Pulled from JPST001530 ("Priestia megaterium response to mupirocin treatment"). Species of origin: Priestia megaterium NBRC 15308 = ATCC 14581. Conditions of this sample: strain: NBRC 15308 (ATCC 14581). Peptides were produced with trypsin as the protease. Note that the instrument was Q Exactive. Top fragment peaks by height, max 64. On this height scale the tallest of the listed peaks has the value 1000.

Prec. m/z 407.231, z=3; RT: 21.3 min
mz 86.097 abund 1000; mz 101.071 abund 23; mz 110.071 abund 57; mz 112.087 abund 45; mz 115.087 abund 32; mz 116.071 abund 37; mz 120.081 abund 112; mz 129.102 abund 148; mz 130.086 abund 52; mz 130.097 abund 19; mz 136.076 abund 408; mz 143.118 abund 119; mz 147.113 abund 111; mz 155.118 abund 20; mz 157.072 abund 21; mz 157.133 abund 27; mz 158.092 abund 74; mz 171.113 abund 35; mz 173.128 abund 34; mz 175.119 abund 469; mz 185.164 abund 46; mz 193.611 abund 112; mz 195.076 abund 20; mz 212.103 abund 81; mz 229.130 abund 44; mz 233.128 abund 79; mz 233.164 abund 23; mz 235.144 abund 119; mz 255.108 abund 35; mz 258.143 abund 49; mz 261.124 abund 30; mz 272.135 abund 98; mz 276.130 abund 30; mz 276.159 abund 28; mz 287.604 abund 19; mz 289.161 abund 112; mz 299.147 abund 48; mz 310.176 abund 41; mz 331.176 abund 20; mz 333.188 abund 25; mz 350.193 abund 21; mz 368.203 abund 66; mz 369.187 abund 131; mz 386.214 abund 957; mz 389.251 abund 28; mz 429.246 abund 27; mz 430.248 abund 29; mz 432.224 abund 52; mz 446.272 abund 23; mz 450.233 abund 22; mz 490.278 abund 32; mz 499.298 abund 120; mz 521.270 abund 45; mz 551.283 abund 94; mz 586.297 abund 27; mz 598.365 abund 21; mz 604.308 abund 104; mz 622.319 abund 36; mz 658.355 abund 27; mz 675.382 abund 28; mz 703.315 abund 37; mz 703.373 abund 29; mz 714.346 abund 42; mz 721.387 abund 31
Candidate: KGYTATVIPNR
Match confidence: 99%
Mods: none
Calculated monoisotopic mass: 1218.6721 Da
Bonds covered: 7 of 10
Protein match: DNA-directed RNA polymerase subunit beta (rpoB, A0A0B6AKT8)
Measured neutral mass: 1218.671 Da
Peak labels: 86.097 is imm L/I | 112.087 is imm R-17 | 136.076 is imm Y | 158.092 is y1-17 | 175.119 is y1 | 193.611 is y3^2 | 212.103 is PN internal | 272.135 is y2-17 | 289.161 is y2 | 331.176 is b3-18 | 368.203 is y3-18 | 369.187 is y3-17 | 386.214 is y3 | 432.224 is b4-18 | 450.233 is b4 | 499.298 is y4 | 521.270 is b5 | 598.365 is y5 | 604.308 is b6-18 | 622.319 is b6 | 703.373 is b7-18 | 721.387 is b7